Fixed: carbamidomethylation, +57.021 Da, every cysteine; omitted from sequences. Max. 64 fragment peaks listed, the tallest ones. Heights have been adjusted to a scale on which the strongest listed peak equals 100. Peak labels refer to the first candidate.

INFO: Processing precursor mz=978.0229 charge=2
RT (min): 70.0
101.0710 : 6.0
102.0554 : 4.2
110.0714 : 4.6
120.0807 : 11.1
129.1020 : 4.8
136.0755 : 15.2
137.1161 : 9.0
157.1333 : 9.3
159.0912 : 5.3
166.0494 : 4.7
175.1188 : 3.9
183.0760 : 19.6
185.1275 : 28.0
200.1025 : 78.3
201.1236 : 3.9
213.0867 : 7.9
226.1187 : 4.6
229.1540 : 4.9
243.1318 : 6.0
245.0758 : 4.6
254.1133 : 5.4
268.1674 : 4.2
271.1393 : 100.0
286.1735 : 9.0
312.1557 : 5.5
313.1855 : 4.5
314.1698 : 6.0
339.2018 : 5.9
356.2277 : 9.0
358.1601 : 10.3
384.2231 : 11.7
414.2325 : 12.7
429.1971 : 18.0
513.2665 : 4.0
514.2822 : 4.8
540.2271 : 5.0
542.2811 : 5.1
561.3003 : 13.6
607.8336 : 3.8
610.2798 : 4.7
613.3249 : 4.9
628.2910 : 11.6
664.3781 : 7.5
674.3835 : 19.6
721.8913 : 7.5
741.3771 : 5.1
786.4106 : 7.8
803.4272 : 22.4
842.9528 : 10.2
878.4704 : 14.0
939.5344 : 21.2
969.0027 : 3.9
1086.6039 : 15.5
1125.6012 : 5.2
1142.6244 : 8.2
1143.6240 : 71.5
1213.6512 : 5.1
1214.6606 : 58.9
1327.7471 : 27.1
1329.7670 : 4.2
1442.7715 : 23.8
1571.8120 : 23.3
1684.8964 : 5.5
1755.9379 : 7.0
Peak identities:
y1 185.1275
y2 286.1735
y3 414.2325
y4 561.3003
y5 674.3835
y6 803.4272
y7 939.5344
y8 1086.6039
y9 1143.6240
y10 1214.6606
y10++ 607.8336
y11 1327.7471
y11++ 664.3781
y12 1442.7715
y12++ 721.8913
y13 1571.8120
y13++ 786.4106
y14 1684.8964
y14++ 842.9528
y15 1755.9379
y15++ 878.4704
b2 200.1025
b3 271.1393
b4 384.2231
b5 513.2665
b6 628.2910
b7 741.3771
b2-NH3 183.0760
b3-NH3 254.1133
b6-H2O 610.2798
a4 356.2277
int. LE 243.1318
int. ED 245.0758
int. QAL 313.1855
int. ALE 314.1698
int. LED 358.1601
int. ALED 429.1971
immonium Q 101.0710
immonium E 102.0554
immonium F 120.0807
Possible peptides:
1. AQALEDLAGFK[+8.0142]ELFQTR[+10.0083] (99%)
Modifications: a heavy SILAC label on K11 and a heavy SILAC label on R17 | Elemental formula: C75[13C]12H137N17[15N]6O27 | Monoisotopic mass: 1954.0279 Da | Precursor error: +1.7 ppm | Matched intensity: 84% | Bond coverage: 15 of 16 | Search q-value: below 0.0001 | Stretches of unproven order: A1-Q2

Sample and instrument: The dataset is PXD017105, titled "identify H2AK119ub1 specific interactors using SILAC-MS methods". Organism of origin: Homo sapiens. Sample details: strain: HEK293T; material: nuclear extract pull-down; extract: mononucleosome pull-down, in-gel digest; bait: H2AK119ub1 mononucleosome and unmodified H2A mononucleosome mixed. Digestion was done with trypsin. Spectra were recorded on Q Exactive using HCD fragmentation.